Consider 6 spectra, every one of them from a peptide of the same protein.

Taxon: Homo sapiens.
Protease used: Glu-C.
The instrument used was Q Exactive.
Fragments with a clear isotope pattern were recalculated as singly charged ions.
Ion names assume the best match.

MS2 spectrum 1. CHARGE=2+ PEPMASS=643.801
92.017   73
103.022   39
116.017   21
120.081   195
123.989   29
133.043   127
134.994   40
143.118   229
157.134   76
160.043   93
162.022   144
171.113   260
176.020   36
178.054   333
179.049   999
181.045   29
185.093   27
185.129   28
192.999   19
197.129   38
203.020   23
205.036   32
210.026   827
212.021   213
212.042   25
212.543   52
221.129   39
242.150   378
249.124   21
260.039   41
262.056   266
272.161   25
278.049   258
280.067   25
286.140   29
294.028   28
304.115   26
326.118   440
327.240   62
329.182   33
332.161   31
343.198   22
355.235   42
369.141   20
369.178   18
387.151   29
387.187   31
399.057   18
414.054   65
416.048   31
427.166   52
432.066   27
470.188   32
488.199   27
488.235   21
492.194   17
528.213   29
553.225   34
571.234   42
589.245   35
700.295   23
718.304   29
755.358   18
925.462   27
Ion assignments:
ion	m/z
y1+ +C[Carbamidomethyl]	179.049
y2+ +F	326.118
y3+ +T	427.166
y4+ +T	528.213
b2+ +GI	171.113
b3+ +A	242.150
b4+ +I	355.235
a2+	143.118
a4+	327.240
internal IA-CO	157.134
internal IA	185.129
internal TF-CO	221.129
internal TF	249.124
internal AIS	272.161
internal SDT	304.115
internal AISD	387.187
imm F	120.081
imm C(cam)	133.043
Putative peptide: GIAISDTTTTFC[Carbamidomethyl]
Probability: 99%

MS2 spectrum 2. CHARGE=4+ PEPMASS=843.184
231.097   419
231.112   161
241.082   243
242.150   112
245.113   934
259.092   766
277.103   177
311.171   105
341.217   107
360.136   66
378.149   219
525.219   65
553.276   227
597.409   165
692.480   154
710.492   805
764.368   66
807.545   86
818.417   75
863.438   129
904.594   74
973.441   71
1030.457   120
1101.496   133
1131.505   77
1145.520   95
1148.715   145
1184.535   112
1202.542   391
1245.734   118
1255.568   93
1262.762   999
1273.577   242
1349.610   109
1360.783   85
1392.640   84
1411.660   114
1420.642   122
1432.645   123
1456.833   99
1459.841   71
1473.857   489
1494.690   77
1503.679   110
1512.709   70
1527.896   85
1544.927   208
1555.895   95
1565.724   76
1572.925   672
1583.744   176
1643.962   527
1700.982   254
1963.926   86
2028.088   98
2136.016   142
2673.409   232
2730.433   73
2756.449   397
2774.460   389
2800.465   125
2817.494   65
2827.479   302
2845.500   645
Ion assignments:
ion	m/z
y2+ +EE	277.103
y3+ +T	378.149
y4+ +F	525.219
b3+ +LVQ	341.217
b5+ +KK	597.409
b6+ +I	710.492
b7+ +P	807.545
b8+ +P	904.594
b10+ +PF	1148.715
b11+ +N	1262.762
b13+ +PN	1473.857
b14+ +V	1572.925
b15+ +A	1643.962
b16+ +G	1700.982
b19+ +PDD	2028.088
b24+	2673.409
b25+ +T	2774.460
b26+ +A	2845.500
y2-H2O+	259.092
y3-H2O+	360.136
y23-NH3++	1273.577
b6-H2O+	692.480
b11-NH3+	1245.734
b13-NH3+	1456.833
b14-NH3+	1555.895
b25-H2O+	2756.449
b26-H2O+	2827.479
a14+	1544.927
a26+	2817.494
internal TE	231.097
internal PNV	311.171
internal PPPFN	553.276
Putative peptide: LVQKKIPPPFNPNVAGPDDIRNFDTAFTEE
Probability: 99%

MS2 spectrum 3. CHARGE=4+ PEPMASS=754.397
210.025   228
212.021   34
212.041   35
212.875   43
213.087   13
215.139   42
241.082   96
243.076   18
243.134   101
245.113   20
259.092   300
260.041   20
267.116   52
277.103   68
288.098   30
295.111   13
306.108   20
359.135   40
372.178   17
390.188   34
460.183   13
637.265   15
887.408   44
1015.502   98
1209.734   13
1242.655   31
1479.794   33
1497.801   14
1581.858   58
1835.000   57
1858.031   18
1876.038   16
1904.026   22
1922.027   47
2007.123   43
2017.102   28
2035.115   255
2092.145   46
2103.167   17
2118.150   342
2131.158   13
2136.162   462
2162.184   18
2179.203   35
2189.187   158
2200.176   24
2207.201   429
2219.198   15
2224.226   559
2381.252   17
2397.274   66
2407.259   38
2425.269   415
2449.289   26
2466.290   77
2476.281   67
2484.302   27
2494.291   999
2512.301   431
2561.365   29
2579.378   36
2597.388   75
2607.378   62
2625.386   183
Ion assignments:
ion	m/z
y2+ +EE	277.103
y3+ +L	390.188
b2+ +MY	295.111
b5+ +DNI	637.265
b7+ +LH	887.408
b8+ +K	1015.502
b13+	1581.858
b16+ +PGV	1835.000
b17+ +S	1922.027
b18+ +L	2035.115
b19+ +T	2136.162
b20+ +A	2207.201
b21+ +W[Dioxidation]	2425.269
b22+ +S	2512.301
b23+ +I	2625.386
y2-H2O+	259.092
y3-H2O+	372.178
b17-H2O+	1904.026
b18-H2O+	2017.102
b19-H2O+	2118.150
b20-H2O+	2189.187
b21-H2O+	2407.259
b22-H2O+	2494.291
b23-H2O+	2607.378
a2+	267.116
a18+	2007.123
a20+	2179.203
a21+	2397.274
a22+	2484.302
a23+	2597.388
internal LT	215.139
internal LE	243.134
internal W[Dioxidation]S-H2O	288.098
internal W[Dioxidation]S	306.108
Putative peptide: MYDNILHKPLSLRPGVSLTAW[Dioxidation]SILEE
Probability: 85%

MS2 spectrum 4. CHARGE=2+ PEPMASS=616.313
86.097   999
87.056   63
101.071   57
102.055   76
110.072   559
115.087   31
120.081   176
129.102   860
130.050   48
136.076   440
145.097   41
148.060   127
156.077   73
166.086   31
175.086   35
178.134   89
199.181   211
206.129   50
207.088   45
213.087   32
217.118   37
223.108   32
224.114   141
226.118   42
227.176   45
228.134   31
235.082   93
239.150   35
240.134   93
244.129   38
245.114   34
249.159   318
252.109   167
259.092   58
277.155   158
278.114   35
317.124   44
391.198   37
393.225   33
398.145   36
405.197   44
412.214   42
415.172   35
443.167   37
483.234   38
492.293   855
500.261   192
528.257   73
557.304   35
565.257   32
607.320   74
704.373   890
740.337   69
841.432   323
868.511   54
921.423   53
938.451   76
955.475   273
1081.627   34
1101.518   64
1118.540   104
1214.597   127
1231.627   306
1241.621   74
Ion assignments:
ion	m/z
y1+ +F	166.086
y3+ +RA	393.225
y4+ +V	492.293
y5+ +D	607.320
y6+ +P	704.373
y7+ +H	841.432
y8+ +N	955.475
y9+ +Y	1118.540
b2+ +LY	277.155
b3+ +N	391.198
b4+ +H	528.257
b6+ +PD	740.337
y7-H2O++	412.214
y8-NH3+	938.451
y9-NH3+	1101.518
a2+	249.159
a4+	500.261
precursor+	1231.627
internal PD	213.087
internal NH-CO	224.114
internal NH	252.109
internal YN	278.114
internal YNH	415.172
imm L/I	86.097
imm N	87.056
imm H	110.072
imm F	120.081
imm Y	136.076
Putative peptide: LYNHPDVRAF
Probability: 99%

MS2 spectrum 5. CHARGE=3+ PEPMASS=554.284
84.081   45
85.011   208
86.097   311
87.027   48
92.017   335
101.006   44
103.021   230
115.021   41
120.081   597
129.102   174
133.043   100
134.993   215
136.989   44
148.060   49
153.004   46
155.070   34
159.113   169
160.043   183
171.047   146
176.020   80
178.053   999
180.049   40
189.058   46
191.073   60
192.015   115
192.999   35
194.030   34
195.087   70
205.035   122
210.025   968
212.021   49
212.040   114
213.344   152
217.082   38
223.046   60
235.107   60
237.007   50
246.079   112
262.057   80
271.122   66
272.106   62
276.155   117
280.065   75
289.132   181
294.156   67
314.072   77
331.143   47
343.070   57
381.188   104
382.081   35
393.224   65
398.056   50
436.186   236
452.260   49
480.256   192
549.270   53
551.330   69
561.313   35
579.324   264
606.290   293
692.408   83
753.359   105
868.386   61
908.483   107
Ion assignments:
ion	m/z
y1+ +E	148.060
y2+ +K	276.155
y3+ +C[Carbamidomethyl]	436.186
y4+ +L	549.270
y5+ +G	606.290
y6+ +F	753.359
y7+ +D	868.386
b4+	381.188
b5+ +V	480.256
b6+ +V	579.324
b7+ +L	692.408
b9+ +TD	908.483
b6-H2O+	561.313
a2+	159.113
a5+	452.260
a6+	551.330
internal VGH	294.156
internal GLC[Carbamidomethyl]	331.143
internal VGHV	393.224
imm K-NH3	84.081
imm L/I	86.097
imm F	120.081
imm C(cam)	133.043
Putative peptide: SVGHVVLTDFGLC[Carbamidomethyl]KE
Probability: 99%

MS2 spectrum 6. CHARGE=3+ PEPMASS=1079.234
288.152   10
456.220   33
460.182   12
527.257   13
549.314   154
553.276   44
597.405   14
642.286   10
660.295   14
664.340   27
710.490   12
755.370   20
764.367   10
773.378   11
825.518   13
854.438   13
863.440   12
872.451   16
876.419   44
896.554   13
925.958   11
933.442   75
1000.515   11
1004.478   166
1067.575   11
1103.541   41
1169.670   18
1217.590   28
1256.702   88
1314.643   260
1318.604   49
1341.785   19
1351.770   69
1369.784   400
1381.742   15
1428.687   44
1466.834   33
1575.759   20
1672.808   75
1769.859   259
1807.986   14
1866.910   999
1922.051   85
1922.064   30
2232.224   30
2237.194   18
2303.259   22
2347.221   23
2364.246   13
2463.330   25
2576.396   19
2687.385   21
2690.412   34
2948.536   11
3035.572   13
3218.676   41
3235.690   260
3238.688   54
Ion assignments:
ion	m/z
y4+	549.314
y5+ +D	664.340
y7+ +PD	876.419
y8+ +G	933.442
y9+ +A	1004.478
y10+ +V	1103.541
y11+ +N	1217.590
y12+ +P	1314.643
y13+ +N	1428.687
y14+ +F	1575.759
y15+ +P	1672.808
y16+ +P	1769.859
y17+ +P	1866.910
y21+	2364.246
y22+ +V	2463.330
y23+ +L	2576.396
y25++ +AD	1381.742
y26+ +W	2948.536
y27+ +S	3035.572
b3+ +SLS	288.152
b6+ +WAD	660.295
b7+ +L	773.378
b8+ +V	872.451
b9+ +Q	1000.515
b11+ +KK	1256.702
b12+ +I	1369.784
b13+ +P	1466.834
b17+	1922.051
b20+ +PNV	2232.224
b21+ +A	2303.259
b25+	2687.385
y21-NH3+	2347.221
b4-H2O+	456.220
b5-H2O+	527.257
b6-H2O+	642.286
b7-H2O+	755.370
b8-H2O+	854.438
b12-H2O+	1351.770
a12+	1341.785
precursor+	3235.690
internal SWAD	460.182
internal PPPFN	553.276
Putative peptide: SLSWADLVQKKIPPPFNPNVAGPDDIRNF
Probability: 99%

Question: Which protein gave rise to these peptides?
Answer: Serine/threonine-protein kinase Sgk3 (SGK3, Q96BR1).

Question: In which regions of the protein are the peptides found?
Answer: LYNHPDVRAF (107-116), SVGHVVLTDFGLCKE (296-310), GIAISDTTTTFC (311-322), MYDNILHKPLSLRPGVSLTAWSILEE (369-394), SLSWADLVQKKIPPPFNPNVAGPDDIRNF (421-449), LVQKKIPPPFNPNVAGPDDIRNFDTAFTEE (427-456).

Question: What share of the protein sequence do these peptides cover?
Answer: 99 of 496 residues, which is 20%.